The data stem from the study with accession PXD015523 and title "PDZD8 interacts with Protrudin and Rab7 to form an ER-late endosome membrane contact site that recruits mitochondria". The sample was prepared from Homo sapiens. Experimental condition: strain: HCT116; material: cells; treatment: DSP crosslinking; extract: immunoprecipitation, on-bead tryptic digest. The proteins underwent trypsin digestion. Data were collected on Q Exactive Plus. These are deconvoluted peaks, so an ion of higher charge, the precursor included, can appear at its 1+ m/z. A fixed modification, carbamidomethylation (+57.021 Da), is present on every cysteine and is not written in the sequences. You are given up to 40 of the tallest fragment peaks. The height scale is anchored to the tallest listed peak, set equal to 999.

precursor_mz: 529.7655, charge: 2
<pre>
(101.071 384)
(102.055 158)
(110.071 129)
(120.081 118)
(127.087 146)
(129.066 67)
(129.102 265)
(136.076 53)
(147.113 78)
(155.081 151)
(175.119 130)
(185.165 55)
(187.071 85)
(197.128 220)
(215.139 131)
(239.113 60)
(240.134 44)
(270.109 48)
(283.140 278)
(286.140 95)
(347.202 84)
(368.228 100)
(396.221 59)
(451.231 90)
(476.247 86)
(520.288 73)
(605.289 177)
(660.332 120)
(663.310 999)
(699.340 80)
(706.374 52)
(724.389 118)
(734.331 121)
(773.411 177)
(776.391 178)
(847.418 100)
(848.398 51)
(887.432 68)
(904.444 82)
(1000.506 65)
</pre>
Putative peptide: GPQLPDFER (0.99)
Error: -2.7 ppm | Intensity explained: 54% | Bonds covered: 5 of 8 | Protein's organism: Homo sapiens | Precursor neutral mass: 1057.516 Da | Residues the ladder does not order: G1-P2, P5-D6, F7-E8
Annotated peaks:
<pre>
(101.071 384) = immonium Q
(102.055 158) = immonium E
(110.071 129) = unassigned
(120.081 118) = immonium F
(127.087 146) = a2
(129.066 67) = unassigned
(129.102 265) = unassigned
(136.076 53) = unassigned
(147.113 78) = unassigned
(155.081 151) = b2
(175.119 130) = y1
(185.165 55) = unassigned
(187.071 85) = unassigned
(197.128 220) = unassigned
(215.139 131) = unassigned
(239.113 60) = unassigned
(240.134 44) = unassigned
(270.109 48) = unassigned
(283.140 278) = b3
(286.140 95) = unassigned
(347.202 84) = unassigned
(368.228 100) = a4
(396.221 59) = b4
(451.231 90) = y3
(476.247 86) = b5-NH3
(520.288 73) = unassigned
(605.289 177) = unassigned
(660.332 120) = unassigned
(663.310 999) = y5
(699.340 80) = unassigned
(706.374 52) = unassigned
(724.389 118) = unassigned
(734.331 121) = unassigned
(773.411 177) = unassigned
(776.391 178) = y6
(847.418 100) = unassigned
(848.398 51) = unassigned
(887.432 68) = y7-NH3
(904.444 82) = y7
(1000.506 65) = unassigned
</pre>